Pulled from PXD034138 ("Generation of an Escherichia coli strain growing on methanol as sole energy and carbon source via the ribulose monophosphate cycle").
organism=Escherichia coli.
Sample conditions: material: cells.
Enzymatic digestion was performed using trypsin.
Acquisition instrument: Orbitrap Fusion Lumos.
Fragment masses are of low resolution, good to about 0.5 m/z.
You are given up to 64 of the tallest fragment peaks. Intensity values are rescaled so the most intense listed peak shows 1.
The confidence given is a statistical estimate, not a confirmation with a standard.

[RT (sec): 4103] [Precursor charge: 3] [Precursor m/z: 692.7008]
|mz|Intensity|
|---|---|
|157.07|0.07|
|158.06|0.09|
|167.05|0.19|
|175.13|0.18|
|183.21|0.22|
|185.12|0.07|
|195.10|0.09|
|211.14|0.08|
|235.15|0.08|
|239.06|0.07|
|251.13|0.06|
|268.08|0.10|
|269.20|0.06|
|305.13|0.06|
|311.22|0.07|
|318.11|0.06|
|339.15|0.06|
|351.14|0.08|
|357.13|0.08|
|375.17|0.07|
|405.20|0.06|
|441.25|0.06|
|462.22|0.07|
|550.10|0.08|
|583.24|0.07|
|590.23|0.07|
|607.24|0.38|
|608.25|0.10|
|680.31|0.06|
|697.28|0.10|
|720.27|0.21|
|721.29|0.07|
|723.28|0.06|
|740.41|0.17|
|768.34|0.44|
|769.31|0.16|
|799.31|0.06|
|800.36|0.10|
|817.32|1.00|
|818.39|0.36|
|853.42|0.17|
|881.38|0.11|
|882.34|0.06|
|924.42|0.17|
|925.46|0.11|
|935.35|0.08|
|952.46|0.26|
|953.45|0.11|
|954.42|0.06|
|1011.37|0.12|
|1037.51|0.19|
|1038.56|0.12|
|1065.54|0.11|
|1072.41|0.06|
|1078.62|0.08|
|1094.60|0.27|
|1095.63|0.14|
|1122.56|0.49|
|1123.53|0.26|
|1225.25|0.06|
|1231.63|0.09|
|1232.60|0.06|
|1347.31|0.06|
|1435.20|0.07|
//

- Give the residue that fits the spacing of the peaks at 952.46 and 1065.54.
  The difference is 113.08, which corresponds to leucine or isoleucine (L/I), residue mass 113.08.

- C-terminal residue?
  The residue is arginine (R).

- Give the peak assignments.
  175.13: y1, 550.10: y5, 607.24: y6, 720.27: y7, 817.32: y8, 1011.37: y10, 235.15: b4++, 583.24: b5, 697.28: b7, 768.34: b8, 881.38: b9, 952.46: b10, 1065.54: b11, 1122.56: b12, 157.07: y1-H2O, 158.06: y1-NH3, 318.11: y2-NH3, 375.17: y3-NH3, 800.36: y8-NH3, 239.06: b2-NH3, 680.31: b7-NH3, 740.41: a8, 853.42: a9, 1094.60: a12, 1231.63: a13, 608.25: y6 M+1, 721.29: y7 M+1, 769.31: b8 M+1, 818.39: y8 M+1, 882.34: b9 M+1, 953.45: b10 M+1, 1123.53: b12 M+1

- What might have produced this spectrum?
  RVNVNGGAIALGHPIGASGC(cam)R 99%

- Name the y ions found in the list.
  y1, y5, y6, y7, y8 and y10.

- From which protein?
  Probable acetyl-CoA acetyltransferase (yqeF, Q46939), residues 336 to 356.

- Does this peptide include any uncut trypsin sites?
  1 altogether: after R1.

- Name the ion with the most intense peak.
  For m/z 817.32, the assignment is y8: the last 8 residues (PIGASGCR), charge 1+.